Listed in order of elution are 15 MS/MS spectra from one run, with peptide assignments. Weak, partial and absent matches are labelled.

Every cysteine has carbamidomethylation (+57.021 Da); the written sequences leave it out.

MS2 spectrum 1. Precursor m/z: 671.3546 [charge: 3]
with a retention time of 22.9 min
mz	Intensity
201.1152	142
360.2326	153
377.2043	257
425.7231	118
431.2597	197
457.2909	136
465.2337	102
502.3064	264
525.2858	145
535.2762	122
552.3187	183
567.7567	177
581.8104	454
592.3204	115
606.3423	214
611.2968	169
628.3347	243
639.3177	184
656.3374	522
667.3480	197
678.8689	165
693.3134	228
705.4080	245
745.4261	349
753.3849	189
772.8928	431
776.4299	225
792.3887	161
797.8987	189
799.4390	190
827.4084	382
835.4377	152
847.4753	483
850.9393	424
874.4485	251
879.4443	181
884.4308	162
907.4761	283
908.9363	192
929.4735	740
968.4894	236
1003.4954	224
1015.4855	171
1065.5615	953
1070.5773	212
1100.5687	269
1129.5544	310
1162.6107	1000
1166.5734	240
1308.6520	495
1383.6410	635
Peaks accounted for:
552.3187,y4
667.3480,y5 +D
968.4894,y8 +TTV
1065.5615,y9 +P
1162.6107,y10 +P
581.8104,y10 2+
678.8689,y12 2+ +PP
835.4377,y15 2+ +KAN
656.3374,b6
753.3849,b7 +P
377.2043,b7 2+
425.7231,b8 2+ +P
639.3177,b6-NH3
929.4735,b9-H2O
Call: VENKANPPPPTTVDYITR (0.90)

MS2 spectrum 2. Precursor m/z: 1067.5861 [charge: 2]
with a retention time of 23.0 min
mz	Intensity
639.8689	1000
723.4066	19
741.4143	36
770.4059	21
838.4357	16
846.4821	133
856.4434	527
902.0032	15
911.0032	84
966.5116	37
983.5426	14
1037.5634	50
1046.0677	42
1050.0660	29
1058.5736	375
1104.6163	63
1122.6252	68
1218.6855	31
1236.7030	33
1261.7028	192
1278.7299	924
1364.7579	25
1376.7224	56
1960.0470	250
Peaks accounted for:
983.5426,y8
1278.7299,y11 +PVV
639.8689,y11 2+
846.4821,y15 2+
911.0032,y16 2+ +E
741.4143,b7
856.4434,b8 +D
1364.7579,b13
1960.0470,b18
966.5116,y8-NH3
1261.7028,y11-NH3
1376.7224,y12-NH3
902.0032,y16-H2O 2+
723.4066,b7-H2O
838.4357,b8-H2O
1058.5736,p-H2O 2+
Call: LAEEGKLDPVVGRQPQIER (0.90)

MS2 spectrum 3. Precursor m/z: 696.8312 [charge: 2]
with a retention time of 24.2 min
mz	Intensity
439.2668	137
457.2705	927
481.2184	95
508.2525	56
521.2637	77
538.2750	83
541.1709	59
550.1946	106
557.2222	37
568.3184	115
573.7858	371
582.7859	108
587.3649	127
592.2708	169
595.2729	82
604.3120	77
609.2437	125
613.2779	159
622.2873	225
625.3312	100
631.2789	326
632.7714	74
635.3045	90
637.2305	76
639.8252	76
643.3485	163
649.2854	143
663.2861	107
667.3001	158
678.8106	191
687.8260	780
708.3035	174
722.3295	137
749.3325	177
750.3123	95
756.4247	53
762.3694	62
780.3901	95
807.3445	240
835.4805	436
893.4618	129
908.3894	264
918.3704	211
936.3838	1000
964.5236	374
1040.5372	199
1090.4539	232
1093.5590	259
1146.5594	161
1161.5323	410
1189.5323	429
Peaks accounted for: no ion series assigned
Call: unassigned

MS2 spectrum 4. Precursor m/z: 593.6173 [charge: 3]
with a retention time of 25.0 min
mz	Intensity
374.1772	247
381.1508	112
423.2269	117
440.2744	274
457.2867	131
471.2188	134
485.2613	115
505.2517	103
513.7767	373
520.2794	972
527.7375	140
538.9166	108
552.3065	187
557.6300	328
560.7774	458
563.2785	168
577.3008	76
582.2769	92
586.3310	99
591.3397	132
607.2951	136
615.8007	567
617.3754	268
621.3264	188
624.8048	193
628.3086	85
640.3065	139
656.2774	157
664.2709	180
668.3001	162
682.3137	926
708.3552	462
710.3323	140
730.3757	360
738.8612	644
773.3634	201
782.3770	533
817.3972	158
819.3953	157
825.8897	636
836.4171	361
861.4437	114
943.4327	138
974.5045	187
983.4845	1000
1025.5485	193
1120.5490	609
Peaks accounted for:
423.2269,y3 +FEK
520.2794,y4 +P
621.3264,y5 +T
708.3552,y6 +S
836.4171,y7 +Q
983.4845,y8 +F
1120.5490,y9 +H
560.7774,y9 2+
624.8048,y10 2+ +Q
682.3137,y11 2+ +D
738.8612,y12 2+ +I
782.3770,y13 2+ +S
825.8897,y14 2+ +S
943.4327,b9
819.3953,y7-NH3
615.8007,y10-H2O 2+
773.3634,y13-H2O 2+
527.7375,b10-NH3 2+
381.1508,internal DQH
Call: GASSIDQHFQSTPFEK (0.99)

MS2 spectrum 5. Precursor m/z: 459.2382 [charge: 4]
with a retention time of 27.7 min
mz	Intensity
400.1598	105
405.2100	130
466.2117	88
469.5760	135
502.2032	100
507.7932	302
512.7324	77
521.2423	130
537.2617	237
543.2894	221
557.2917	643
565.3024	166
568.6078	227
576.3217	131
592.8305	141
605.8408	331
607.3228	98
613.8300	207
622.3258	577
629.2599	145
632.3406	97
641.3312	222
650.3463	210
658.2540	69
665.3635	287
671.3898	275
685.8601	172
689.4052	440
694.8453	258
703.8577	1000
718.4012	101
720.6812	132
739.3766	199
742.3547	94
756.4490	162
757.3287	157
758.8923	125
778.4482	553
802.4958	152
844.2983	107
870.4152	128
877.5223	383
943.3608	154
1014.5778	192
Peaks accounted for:
537.2617,y4
665.3635,y5 +K
778.4482,y6 +L
877.5223,y7 +V
1014.5778,y8 +H
507.7932,y8 2+
565.3024,y9 2+ +D
622.3258,y10 2+ +N
703.8577,y11 2+ +Y
469.5760,y11 3+
739.3766,y12 2+ +A
405.2100,y3-H2O
694.8453,y11-H2O 2+
758.8923,y13-H2O 2+
Call: IWGAYNDHVLKNEFK (0.99)

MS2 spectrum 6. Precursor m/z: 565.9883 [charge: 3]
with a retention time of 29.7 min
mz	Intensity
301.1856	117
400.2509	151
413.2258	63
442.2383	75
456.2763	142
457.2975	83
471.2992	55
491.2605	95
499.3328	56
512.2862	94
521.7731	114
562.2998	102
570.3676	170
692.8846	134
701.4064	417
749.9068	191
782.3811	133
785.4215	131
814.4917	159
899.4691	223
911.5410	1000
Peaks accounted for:
301.1856,y3 +GPK
400.2509,y4 +V
499.3328,y5 +V
570.3676,y6 +A
701.4064,y7 +M
814.4917,y8 +L
911.5410,y9 +P
456.2763,y9 2+
785.4215,b7
413.2258,internal PLMA
471.2992,internal TQKI
Call: NAETQKIPLMAVVGPK (0.90)

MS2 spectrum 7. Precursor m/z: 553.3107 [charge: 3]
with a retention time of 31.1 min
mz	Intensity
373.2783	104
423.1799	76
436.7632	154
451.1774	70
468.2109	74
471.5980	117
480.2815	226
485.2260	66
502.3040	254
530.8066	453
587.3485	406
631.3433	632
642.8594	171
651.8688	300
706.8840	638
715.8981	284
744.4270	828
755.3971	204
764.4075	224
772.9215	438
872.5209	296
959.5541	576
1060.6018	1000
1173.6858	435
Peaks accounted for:
502.3040,y4
631.3433,y5 +E
744.4270,y6 +I
872.5209,y7 +K
436.7632,y7 2+
959.5541,y8 +S
480.2815,y8 2+
1060.6018,y9 +T
530.8066,y9 2+
1173.6858,y10 +I
587.3485,y10 2+
651.8688,y11 2+ +E
715.8981,y12 2+ +Q
772.9215,y13 2+ +N
642.8594,y11-H2O 2+
764.4075,y13-NH3 2+
468.2109,b4-NH3
Call: LNQEITSKIEEVVR (0.99)

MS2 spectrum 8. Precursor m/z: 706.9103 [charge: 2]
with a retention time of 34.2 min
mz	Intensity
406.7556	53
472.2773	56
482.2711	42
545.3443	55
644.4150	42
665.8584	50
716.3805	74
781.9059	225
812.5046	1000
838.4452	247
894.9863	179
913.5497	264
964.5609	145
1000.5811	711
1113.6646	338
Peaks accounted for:
545.3443,y5
644.4150,y6 +V
812.5046,y8 +PA
406.7556,y8 2+
913.5497,y9 +T
1000.5811,y10 +S
1113.6646,y11 +L
482.2711,b5-H2O
Call: EGILSTPAVSAVIR (0.90)

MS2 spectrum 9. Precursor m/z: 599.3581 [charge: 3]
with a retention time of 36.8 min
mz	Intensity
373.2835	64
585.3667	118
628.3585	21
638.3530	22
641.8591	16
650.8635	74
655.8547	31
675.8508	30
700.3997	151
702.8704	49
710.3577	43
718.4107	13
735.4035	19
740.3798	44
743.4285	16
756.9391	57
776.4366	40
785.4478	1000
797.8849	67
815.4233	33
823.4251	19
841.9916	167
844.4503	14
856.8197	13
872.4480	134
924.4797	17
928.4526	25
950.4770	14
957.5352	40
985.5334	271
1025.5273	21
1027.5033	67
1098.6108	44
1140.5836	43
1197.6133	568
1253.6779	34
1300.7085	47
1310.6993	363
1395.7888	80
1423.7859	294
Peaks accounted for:
373.2835,y3 +LLK
585.3667,y5 +PD
1300.7085,y11
650.8635,y11 2+
700.3997,y12 2+ +V
756.9391,y13 2+ +L
785.4478,y14 2+ +G
841.9916,y15 2+ +I
1098.6108,b10
1423.7859,b13 +IPD
641.8591,y11-H2O 2+
776.4366,y14-H2O 2+
1395.7888,a13
Call: LIGLVTSREEIPDLLK (0.99)

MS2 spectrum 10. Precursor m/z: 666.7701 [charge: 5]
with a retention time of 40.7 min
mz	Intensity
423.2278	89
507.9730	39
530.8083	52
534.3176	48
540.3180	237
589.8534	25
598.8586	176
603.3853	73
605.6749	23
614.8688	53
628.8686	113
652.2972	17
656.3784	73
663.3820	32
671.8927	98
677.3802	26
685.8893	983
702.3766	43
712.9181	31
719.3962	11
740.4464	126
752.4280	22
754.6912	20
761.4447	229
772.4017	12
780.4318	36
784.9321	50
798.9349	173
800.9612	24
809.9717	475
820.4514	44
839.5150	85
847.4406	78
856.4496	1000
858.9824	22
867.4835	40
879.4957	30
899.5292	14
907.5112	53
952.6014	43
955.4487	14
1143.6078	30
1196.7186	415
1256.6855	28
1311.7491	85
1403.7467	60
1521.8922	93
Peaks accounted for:
603.3853,y5
740.4464,y6 +H
839.5150,y7 +V
952.6014,y8 +L
1196.7186,y10 +PF
598.8586,y10 2+
1311.7491,y11 +D
656.3784,y11 2+
712.9181,y12 2+ +L
1521.8922,y13 +P
761.4447,y13 2+
507.9730,y13 3+
809.9717,y14 2+ +P
540.3180,y14 3+
867.4835,y15 2+ +D
530.8083,b9 2+
628.8686,b11 2+ +PV
685.8893,b12 2+ +N
798.9349,b14 2+ +PE
856.4496,b15 2+ +D
589.8534,y10-H2O 2+
800.9612,y14-H2O 2+
858.9824,y15-NH3 2+
677.3802,b12-NH3 2+
847.4406,b15-H2O 2+
423.2278,internal DPPL
652.2972,internal PVNPED
Call: VRVPFSAFRPVNPEDPPLDPFLVHTLTIR (0.90)

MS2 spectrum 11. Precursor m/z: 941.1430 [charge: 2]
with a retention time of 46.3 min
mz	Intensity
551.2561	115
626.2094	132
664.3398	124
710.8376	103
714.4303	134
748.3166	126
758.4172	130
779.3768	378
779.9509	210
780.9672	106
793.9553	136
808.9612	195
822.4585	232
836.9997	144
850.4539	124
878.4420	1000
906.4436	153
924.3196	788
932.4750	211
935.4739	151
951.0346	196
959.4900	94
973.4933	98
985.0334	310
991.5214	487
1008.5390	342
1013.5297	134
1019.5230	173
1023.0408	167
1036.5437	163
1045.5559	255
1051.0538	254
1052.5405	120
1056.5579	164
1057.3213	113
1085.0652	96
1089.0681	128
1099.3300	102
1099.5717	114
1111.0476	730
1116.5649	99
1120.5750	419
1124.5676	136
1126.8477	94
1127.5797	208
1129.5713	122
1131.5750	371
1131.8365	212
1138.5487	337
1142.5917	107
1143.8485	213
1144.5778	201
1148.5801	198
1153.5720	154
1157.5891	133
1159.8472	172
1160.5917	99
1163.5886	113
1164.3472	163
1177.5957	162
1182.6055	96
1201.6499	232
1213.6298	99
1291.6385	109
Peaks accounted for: no ion series assigned
Call: unassigned

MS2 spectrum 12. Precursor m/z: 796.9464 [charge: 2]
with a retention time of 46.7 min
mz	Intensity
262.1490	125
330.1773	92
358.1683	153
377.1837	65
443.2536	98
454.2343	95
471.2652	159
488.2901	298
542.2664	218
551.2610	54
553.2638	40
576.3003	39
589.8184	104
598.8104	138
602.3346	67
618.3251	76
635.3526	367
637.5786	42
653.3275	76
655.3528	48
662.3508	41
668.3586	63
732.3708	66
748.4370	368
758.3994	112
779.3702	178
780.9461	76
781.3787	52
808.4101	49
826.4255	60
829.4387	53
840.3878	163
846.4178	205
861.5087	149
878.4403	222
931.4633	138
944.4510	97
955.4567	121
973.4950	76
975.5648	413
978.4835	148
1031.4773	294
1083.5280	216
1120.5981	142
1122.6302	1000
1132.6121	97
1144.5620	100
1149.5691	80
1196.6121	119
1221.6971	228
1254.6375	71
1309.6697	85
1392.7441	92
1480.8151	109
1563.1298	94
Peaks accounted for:
488.2901,y4
635.3526,y5 +F
748.4370,y6 +L
861.5087,y7 +I
975.5648,y8 +N
1122.6302,y9 +F
1221.6971,y10 +V
1392.7441,y12 +GN
471.2652,b5
618.3251,b6 +F
732.3708,b7 +N
454.2343,b5-NH3
Call: LSGNVFNILFNLNK (0.99)

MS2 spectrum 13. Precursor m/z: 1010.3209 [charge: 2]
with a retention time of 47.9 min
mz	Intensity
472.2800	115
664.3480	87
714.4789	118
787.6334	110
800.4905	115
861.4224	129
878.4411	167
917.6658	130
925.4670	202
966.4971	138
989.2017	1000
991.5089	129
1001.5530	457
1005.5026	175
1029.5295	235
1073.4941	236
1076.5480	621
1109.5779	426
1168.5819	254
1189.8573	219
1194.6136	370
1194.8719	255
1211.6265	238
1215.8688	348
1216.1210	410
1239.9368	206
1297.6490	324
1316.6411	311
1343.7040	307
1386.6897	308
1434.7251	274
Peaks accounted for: no ion series assigned
Call: no peptide assigned

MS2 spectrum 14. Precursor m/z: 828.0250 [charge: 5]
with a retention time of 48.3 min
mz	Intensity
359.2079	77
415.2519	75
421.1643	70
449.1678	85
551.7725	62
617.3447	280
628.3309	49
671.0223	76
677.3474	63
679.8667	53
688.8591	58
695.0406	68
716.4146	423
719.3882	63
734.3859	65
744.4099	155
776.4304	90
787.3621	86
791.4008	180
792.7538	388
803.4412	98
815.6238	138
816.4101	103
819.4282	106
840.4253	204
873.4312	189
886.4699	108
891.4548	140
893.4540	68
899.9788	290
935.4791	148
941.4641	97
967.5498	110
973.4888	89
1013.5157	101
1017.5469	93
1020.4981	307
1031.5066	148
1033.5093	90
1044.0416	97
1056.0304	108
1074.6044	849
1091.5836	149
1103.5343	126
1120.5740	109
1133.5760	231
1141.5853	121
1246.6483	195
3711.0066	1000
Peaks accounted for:
776.4304,y7
891.4548,y8 +D
1020.4981,y9 +E
1133.5760,y10 +L
1246.6483,y11 +I
744.4099,y13 2+ +LQ
617.3447,b5
716.4146,b6 +V
415.2519,b7 2+ +L
1091.5836,b9 +FD
899.9788,b15 2+
671.0223,b17 3+ +PD
873.4312,y8-H2O
1120.5740,b19-NH3 2+
Call: RPYTVVLFDEIEKAHPDVFNMM(ox)LQILEDGRLTDSK (0.50); or RPYTVVLFDEIEKAHPDVFNM(ox)MLQILEDGRLTDSK (0.40)

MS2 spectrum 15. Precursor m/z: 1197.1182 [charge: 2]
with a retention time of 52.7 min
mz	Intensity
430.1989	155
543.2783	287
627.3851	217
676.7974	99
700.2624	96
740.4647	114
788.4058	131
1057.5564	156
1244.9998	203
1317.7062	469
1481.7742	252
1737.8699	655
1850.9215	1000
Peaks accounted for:
627.3851,y5
740.4647,y6 +I
1057.5564,y9 +SDD
1317.7062,y11 +FL
1737.8699,y14 +QEY
430.1989,b4
543.2783,b5 +I
Call: DTVNIIQEYFLSDDIPELIR (0.90)

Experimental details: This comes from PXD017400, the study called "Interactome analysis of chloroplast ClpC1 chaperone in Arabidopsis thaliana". Sample origin: Arabidopsis thaliana. Experimental condition: material: rosette leaf, StrepTactin affinity eluate. Proteolysis: trypsin. Measurements were performed with Q Exactive as the instrument.